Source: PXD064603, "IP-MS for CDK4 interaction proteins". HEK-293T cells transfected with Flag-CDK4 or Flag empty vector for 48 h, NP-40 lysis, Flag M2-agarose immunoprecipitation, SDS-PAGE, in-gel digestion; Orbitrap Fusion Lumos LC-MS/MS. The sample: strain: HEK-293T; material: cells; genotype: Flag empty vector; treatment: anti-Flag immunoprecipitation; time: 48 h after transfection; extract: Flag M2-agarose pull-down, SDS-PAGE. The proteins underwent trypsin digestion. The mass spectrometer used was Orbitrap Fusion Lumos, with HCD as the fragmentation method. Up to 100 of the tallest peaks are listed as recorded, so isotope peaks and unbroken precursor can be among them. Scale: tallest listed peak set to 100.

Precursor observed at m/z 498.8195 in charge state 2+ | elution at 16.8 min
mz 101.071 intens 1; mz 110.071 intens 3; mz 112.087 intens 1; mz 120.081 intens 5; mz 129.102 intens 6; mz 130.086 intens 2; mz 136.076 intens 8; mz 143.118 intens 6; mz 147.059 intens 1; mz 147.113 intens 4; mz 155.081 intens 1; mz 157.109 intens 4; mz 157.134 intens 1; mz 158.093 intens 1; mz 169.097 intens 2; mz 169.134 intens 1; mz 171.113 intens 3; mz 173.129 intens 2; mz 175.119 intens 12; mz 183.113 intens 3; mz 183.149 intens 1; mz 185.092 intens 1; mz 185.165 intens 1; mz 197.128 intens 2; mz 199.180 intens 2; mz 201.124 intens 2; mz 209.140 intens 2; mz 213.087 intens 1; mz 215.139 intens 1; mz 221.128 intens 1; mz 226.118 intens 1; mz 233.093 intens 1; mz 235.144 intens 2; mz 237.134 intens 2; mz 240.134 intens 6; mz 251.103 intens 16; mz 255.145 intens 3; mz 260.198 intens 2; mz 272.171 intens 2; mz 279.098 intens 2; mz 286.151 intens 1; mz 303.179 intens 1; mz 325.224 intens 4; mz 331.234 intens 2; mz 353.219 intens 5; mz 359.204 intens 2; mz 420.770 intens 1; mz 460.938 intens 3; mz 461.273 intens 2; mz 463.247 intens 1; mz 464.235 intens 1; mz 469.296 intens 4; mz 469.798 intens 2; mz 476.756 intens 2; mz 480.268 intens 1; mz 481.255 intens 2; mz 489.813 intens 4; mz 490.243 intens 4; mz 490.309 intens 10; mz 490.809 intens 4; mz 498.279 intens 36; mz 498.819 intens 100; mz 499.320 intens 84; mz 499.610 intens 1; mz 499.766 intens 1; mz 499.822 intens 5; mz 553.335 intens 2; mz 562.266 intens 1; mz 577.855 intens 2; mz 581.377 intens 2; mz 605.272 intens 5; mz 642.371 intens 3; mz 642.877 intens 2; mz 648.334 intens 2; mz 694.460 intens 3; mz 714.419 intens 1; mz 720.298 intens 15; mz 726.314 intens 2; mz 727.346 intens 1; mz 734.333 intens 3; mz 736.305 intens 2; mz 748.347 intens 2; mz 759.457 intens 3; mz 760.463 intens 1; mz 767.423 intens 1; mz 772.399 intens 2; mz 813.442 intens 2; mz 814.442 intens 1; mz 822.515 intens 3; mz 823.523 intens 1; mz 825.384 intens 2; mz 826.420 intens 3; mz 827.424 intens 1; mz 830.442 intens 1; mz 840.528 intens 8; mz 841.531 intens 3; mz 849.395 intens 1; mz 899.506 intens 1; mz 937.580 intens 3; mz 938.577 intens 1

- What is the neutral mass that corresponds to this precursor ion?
  The m/z less the proton mass (1.00728), all multiplied by 2, is 995.624 Da.

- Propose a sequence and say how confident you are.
  RPLTLLQR
Probability: 0.99

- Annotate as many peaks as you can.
  101.071 Imm-Q
112.087 Imm-R-NH3
157.109 y1-H2O
158.093 y1-NH3
175.119 y1
237.134 b2-NH3
286.151 y2-NH3
303.179 y2
420.770 y7^2
489.813 precursor-H2O^2
490.309 precursor-NH3^2
490.809 precursor-NH3^2+i
498.819 precursor^2
499.320 precursor^2+i
499.822 precursor^2+2i
581.377 b5
694.460 b6
822.515 b7
823.523 b7+i
840.528 y7
841.531 y7+i

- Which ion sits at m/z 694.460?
  m/z 694.460 is b6: the first 6 residues (RPLTLL), charge 1+.

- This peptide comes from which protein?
  Zinc finger protein-like 1 (ZFPL1, O95159), residues 257 to 264.

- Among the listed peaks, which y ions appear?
  y1, y2 and y7.

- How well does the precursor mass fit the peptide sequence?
  Taking 498.8193 as the calculated m/z, the error equals +0.4 ppm.